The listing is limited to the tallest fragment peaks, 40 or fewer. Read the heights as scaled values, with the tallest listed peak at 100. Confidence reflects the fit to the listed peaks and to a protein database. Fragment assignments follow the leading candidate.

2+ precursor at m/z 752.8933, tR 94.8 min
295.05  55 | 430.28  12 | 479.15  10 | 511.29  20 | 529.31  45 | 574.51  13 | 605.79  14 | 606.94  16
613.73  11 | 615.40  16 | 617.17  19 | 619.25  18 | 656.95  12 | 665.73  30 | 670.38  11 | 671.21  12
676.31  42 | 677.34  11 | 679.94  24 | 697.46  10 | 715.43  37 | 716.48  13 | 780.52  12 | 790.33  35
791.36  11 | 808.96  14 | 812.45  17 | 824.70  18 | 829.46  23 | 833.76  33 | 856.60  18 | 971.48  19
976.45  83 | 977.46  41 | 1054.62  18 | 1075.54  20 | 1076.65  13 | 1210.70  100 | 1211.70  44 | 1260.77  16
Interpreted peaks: y2 295.05, y6 619.25, y7 676.31, y8 790.33, y9 976.45, y10 1075.54, b4 430.28, b5 529.31, b6 715.43, b7 829.46, b10 1054.62, b12 1210.70, b12 2+ 605.79, b5-H2O 511.29, b6-H2O 697.46, b7-NH3 812.45, y7 isotope 677.34, b6 isotope 716.48, y8 isotope 791.36, y9 isotope 977.46, y10 isotope 1076.65, b12 isotope 1211.70
Assignment: SKTIVWNGPAGVFE (almost certain, 99%)
Chemical formula: C70H105N17O20
Precursor mass error: -0.1 ppm
Explained intensity: 69%
Backbone bonds with an ion: 7 of 13
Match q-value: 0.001
Taxon: Schizosaccharomyces pombe
Neutral mass: 1503.772 Da

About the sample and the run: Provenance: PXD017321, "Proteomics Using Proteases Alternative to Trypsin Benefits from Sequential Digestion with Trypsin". Sample species: Schizosaccharomyces pombe OY26. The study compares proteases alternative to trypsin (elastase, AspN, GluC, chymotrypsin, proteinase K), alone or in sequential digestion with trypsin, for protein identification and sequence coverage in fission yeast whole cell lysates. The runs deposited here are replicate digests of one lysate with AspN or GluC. Sample conditions: strain: oy26; material: whole cell lysate; extract: in-gel digest with GluC. Digestion of the proteins employed Glu-C. For these measurements the instrument was LTQ Orbitrap Elite and fragmentation was done by CID. Fragments were measured at unit resolution, so match them within 0.5 m/z.